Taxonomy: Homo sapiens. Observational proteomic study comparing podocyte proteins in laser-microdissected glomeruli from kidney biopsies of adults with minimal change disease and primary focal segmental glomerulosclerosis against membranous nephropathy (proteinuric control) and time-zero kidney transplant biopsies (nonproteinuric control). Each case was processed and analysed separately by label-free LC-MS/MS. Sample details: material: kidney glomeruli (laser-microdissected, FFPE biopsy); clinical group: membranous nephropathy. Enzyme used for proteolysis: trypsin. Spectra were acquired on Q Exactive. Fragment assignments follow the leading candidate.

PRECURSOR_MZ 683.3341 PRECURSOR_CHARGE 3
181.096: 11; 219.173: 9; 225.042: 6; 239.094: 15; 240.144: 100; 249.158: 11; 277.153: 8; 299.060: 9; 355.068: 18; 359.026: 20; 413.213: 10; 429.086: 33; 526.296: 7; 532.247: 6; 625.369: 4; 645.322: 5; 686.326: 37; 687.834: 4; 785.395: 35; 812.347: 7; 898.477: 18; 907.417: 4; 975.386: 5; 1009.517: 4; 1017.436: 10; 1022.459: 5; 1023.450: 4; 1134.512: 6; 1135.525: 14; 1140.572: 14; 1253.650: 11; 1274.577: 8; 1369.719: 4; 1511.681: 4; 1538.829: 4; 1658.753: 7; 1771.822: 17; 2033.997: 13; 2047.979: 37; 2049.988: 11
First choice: unknown